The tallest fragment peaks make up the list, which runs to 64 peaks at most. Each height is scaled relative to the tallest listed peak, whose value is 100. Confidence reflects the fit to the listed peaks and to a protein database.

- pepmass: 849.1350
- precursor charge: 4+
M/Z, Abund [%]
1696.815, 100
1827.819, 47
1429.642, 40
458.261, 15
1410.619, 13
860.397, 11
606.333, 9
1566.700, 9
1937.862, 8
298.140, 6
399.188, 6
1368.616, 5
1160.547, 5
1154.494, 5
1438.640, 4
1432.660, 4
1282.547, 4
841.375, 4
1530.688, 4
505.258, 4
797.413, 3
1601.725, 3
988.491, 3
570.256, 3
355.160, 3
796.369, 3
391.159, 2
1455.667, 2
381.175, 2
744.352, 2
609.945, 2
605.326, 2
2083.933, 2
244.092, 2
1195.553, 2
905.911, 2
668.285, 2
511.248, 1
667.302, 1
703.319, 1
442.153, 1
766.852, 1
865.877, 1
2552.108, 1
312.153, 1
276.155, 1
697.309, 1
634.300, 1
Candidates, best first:
* VPQESK(cm)DPAEGNGAQPEATPGDGDKPEETQEK 0.30
Precursor neutral mass: 3392.511 Da
Assignments:
y2+	276.155
internal-PAE	298.140
internal-PQE	355.160
internal-K(cm)DP	399.188
internal-PGDGD	442.153
y4+	505.258
y17+++	609.945
y5+	634.300
y7+	860.397
y8+	988.491
y10+	1160.547
y13+	1429.642
b14+	1438.640
y14+	1530.688
b15+	1566.700
y15+	1601.725
y17+	1827.819
y18-H2O+	1937.862
y20+	2083.933

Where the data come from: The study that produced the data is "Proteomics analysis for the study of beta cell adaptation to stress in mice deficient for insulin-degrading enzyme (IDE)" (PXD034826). The biological material was derived from Mus musculus. Recorded for this sample: strain: NOD; material: pancreatic islets. The proteins were cleaved with trypsin. The mass spectrometer was timsTOF. Where isotope peaks gave a fragment's charge, it was converted to its singly charged m/z.